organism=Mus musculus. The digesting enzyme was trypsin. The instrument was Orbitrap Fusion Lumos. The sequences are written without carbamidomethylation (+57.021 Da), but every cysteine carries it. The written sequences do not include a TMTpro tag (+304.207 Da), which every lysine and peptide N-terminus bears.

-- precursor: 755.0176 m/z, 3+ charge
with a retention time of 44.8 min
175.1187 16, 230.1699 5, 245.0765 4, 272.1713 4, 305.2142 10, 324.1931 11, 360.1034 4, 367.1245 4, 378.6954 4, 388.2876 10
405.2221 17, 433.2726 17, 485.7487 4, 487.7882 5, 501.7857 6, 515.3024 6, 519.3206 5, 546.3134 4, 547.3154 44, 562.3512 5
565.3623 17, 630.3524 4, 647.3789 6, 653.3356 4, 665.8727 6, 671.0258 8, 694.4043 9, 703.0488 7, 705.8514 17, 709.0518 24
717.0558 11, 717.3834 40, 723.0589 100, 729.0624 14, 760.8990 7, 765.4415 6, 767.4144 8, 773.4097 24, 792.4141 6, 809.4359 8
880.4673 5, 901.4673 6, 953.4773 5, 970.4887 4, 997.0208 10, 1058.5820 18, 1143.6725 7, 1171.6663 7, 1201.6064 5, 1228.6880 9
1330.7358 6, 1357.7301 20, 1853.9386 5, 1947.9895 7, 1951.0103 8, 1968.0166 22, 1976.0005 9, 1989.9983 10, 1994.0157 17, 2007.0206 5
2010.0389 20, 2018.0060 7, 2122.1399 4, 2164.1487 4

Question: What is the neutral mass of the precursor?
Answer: 2262.031 Da = 3 × (m/z − 1.00728).

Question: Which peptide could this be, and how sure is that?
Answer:
* QNPEQS[+79.9663]ADEDAEKN (confidence 99%)

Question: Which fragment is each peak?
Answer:
m/z 305.2142: tag ion
m/z 433.2726: b1
m/z 519.3206: a2
m/z 547.3154: b2
m/z 565.3623: y2
m/z 694.4043: y3
m/z 765.4415: y4
m/z 773.4097: b4
m/z 880.4673: y5
m/z 901.4673: b5
m/z 970.4887: b6-H3PO4

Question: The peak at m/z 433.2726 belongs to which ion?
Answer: For m/z 433.2726, the assignment is b1: the first residue (Q), charge 1+.